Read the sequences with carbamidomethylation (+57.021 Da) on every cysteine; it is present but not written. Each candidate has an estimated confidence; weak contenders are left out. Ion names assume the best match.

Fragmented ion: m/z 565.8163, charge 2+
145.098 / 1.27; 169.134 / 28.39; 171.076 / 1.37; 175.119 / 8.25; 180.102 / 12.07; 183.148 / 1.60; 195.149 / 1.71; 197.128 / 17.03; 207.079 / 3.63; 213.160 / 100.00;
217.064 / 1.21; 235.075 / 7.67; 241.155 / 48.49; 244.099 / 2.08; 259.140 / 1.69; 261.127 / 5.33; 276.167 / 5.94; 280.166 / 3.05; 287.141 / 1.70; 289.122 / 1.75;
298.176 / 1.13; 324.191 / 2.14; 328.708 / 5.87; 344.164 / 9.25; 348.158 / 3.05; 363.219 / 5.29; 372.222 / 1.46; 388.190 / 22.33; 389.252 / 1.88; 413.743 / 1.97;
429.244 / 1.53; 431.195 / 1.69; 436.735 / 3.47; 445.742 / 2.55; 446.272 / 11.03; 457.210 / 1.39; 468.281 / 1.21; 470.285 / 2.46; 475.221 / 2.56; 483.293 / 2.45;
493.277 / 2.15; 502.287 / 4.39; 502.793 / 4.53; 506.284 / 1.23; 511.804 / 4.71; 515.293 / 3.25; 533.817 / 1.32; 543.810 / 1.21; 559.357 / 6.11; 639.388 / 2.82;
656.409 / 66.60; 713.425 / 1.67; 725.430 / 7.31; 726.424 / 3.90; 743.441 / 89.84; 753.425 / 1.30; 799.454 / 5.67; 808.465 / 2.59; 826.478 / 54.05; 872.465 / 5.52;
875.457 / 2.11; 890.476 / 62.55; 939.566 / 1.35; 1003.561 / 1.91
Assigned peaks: 175.119 [y1 +R]; 276.167 [y2 +T]; 389.252 [y3 +I]; 446.272 [y4 +G]; 559.357 [y5 +L]; 656.409 [y6 +P]; 328.708 [y6++]; 743.441 [y7 +S]; 372.222 [y7++]; 890.476 [y8 +M[Oxidation]]; 445.742 [y8++]; 1003.561 [y9 +L]; 502.287 [y9++]; 241.155 [b2 +[Delta:H(2)C(2)]-TL]; 388.190 [b3 +M[Oxidation]]; 475.221 [b4 +S]; 259.140 [y2-NH3]; 429.244 [y4-NH3]; 639.388 [y6-NH3]; 725.430 [y7-H2O]; 363.219 [y7-H2O++]; 826.478 [y8-CH4SO]; 872.465 [y8-H2O]; 413.743 [y8-CH4SO++]; 436.735 [y8-H2O++]; 939.566 [y9-CH4SO]; 470.285 [y9-CH4SO++]; 493.277 [y9-H2O++]; 324.191 [b3-CH4SO]; 457.210 [b4-H2O]; 213.160 [a2]; 533.817 [precursor-CH4SO++]; 207.079 [int(M[Oxidation]S-CO)]; 217.064 [int(M[Oxidation]S-H2O)]; 235.075 [int(M[Oxidation]S)]; 261.127 [int(LM[Oxidation])]; 280.166 [int(SPL-H2O)]; 298.176 [int(SPL)]; 348.158 [int(LM[Oxidation]S)]; 502.793 [y9++ iso1]
Possible identities:
1) [Delta:H(2)C(2)]-TLM[Oxidation]SPLGITR (likely, 75%)
2) none of these (unlikely, 25%)

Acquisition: Organism(s): Mus musculus. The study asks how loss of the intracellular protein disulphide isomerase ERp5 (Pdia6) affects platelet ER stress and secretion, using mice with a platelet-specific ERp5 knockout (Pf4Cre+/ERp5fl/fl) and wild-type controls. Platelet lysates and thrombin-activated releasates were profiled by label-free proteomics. Recorded for this sample: genotype: wild type; material: platelet releasate; treatment: thrombin 0.5 U/ml; time: 5 min; sex: male. Peptides were produced with trypsin as the protease. Spectra were recorded on Q Exactive HF using HCD fragmentation.